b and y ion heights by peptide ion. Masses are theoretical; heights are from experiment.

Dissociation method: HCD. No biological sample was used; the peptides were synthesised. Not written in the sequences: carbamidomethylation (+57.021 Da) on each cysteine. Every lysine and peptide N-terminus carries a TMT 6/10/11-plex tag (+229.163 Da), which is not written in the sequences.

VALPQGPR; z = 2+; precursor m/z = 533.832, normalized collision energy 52
[175.119,23] = y1
[272.172,10] = y2
[329.193,9] = y3
[329.239,52] = b1
[400.276,100] = b2
[457.252,2] = y4
[513.360,48] = b3
[554.305,14] = y5
[667.389,2] = y6
[738.426,5] = y7

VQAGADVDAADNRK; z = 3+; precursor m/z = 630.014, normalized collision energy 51
[266.692,3] = y2²⁺
[323.714,48] = y3²⁺
[329.239,100] = b1
[376.276,76] = y1
[381.227,2] = y4²⁺
[452.264,11] = y6²⁺
[457.297,83] = b2
[528.334,25] = b3
[532.377,3] = y2
[559.312,2] = y8²⁺
[585.356,41] = b4
[646.420,24] = y3
[656.393,13] = b5
[771.420,44] = b6
[832.484,1] = y5
[870.488,2] = b7
[903.521,6] = y6
[985.515,7] = b8
[1018.548,2] = y7
[1117.616,2] = y8

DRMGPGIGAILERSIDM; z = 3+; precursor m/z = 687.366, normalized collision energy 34
[150.058,14] = y1
[251.153,24] = b2²⁺
[265.085,27] = y2
[316.673,7] = b3²⁺
[345.197,27] = b1
[422.221,30] = b6²⁺
[478.763,13] = b7²⁺
[507.274,33] = b8²⁺
[542.792,60] = b9²⁺
[599.334,100] = b10²⁺
[621.302,17] = y5
[655.876,41] = b11²⁺
[689.360,31] = b4
[720.398,36] = b12²⁺
[750.345,17] = y6
[798.448,6] = b13²⁺
[843.434,9] = b6
[863.429,37] = y7
[956.518,19] = b7
[976.513,17] = y8
[1047.550,9] = y9
[1084.577,7] = b9
[1104.572,37] = y10

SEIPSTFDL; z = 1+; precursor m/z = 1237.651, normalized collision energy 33
[317.202,8] = b1
[394.197,1] = y3
[446.245,100] = b2
[559.329,81] = b3
[656.382,5] = b4
[679.330,15] = y6
[743.414,8] = b5
[792.414,2] = y7
[844.461,8] = b6
[991.530,4] = b7
[1106.557,19] = b8

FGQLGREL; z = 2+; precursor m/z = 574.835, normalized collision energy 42
[132.102,12] = y1
[261.145,3] = y2
[377.239,24] = b1
[417.246,5] = y3
[434.260,25] = b2
[444.766,23] = b6²⁺
[474.267,15] = y4
[509.288,5] = b7²⁺
[562.319,100] = b3
[587.351,10] = y5
[675.403,26] = b4
[715.410,7] = y6
[732.424,27] = b5
[772.431,27] = y7

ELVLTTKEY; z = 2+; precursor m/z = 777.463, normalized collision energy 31
[359.213,76] = b1
[472.297,71] = b2
[571.365,100] = b3
[622.405,46] = b7²⁺
[668.382,25] = y3
[684.449,63] = b4
[686.926,96] = b8²⁺
[769.429,51] = y4
[785.497,33] = b5
[870.477,88] = y5
[886.545,12] = b6
[983.561,99] = y6
[1082.630,62] = y7
[1195.714,62] = y8

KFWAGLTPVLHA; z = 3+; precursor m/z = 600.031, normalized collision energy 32
[227.114,66] = y2
[294.218,2] = b1²⁺
[340.198,10] = y3
[367.752,3] = b2²⁺
[460.792,6] = b3²⁺
[496.310,6] = b4²⁺
[524.821,11] = b5²⁺
[536.319,3] = y5
[581.363,25] = b6²⁺
[587.428,2] = b1
[631.887,100] = b7²⁺
[637.367,1] = y6
[680.413,4] = b8²⁺
[729.947,65] = b9²⁺
[734.497,1] = b2
[786.489,23] = b10²⁺
[807.472,1] = y8
[991.613,1] = b4
[1048.634,1] = b5
[1161.719,3] = b6
[1262.766,7] = b7